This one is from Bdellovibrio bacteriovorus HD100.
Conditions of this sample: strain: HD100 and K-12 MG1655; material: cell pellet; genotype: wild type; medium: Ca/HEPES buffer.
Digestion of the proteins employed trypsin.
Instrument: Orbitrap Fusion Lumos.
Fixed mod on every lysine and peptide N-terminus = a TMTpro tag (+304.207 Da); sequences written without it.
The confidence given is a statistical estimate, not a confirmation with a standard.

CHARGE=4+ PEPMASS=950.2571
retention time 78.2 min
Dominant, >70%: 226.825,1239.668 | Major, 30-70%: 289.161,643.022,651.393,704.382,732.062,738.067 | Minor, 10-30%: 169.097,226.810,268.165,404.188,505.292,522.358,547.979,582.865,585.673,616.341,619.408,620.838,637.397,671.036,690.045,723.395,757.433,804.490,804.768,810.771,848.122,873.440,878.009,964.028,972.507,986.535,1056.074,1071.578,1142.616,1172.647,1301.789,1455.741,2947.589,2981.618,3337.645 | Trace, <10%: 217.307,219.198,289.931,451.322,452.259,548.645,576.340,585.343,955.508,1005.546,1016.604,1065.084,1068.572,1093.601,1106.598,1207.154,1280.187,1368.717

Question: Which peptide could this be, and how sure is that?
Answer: KIAENHPDQLGDTTTLSEPAVVQELVDNR
Estimated confidence: secure, 99%

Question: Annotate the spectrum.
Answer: internal-PA (169.10), internal-PAV (268.17), y_2 (289.16), y_3 (404.19), b_8^3+ (505.29), b_9^3+ (547.98), b_5^2+ (582.87), b_10^3+ (585.67), y_5 (616.34), b_12^3+ (643.02), b_6^2+ (651.39), b_8^2+ (757.43), b_17^3+ (810.77), y_7 (873.44), b_10^2+ (878.01), b_12-17^2+ (955.51), b_12^2+ (964.03), y_8 (972.51), b_13-18^2+ (1005.55), b_14-18^2+ (1056.07), b_14^2+ (1065.08), y_9 (1071.58), b_15-18^2+ (1106.60), y_10 (1142.62), b_17-17^2+ (1207.15), y_11 (1239.67), b_18^2+ (1280.19), b_6 (1301.79), y_12 (1368.72), y_13 (1455.74)

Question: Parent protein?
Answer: Acetyl-coenzyme A synthetase (acsA, Q6MNF1), residues 614 to 642.

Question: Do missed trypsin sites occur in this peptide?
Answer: The chain stayed uncut after K1, which makes 1.

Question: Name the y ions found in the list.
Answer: y2, y3, y5, y7, y8, y9, y10, y11, y12 and y13.